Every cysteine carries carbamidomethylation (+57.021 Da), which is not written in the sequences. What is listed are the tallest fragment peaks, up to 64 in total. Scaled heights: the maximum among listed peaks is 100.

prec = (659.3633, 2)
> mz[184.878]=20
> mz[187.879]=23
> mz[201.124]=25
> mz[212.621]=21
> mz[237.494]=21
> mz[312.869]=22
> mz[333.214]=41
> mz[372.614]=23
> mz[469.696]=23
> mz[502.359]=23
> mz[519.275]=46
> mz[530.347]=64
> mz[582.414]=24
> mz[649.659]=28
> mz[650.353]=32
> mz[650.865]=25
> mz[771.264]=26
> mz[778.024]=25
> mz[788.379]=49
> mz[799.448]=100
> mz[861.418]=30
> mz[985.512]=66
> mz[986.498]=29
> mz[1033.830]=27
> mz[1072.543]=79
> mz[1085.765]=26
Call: RIFIPGDAN(+0.98)SVK [likely, 75%]
Precursor neutral mass: 1316.712 Da
Fragment annotation: 333.214 -> y3, 519.275 -> y5, 530.347 -> b4, 650.353 -> precursor-H2O(2+), 788.379 -> y8, 799.448 -> b7, 985.512 -> b9, 1072.543 -> b10

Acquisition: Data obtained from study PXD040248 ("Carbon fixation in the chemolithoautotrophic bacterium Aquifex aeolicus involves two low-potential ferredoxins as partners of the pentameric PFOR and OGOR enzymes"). Species sampled: Aquifex aeolicus. Sample conditions: strain: VF5; material: cells; medium: SME mineral medium with H2/CO2 and thiosulfate; time: late exponential phase; extract: soluble fraction. The proteins underwent trypsin digestion. Mass spectrometer Q Exactive, fragmentation HCD.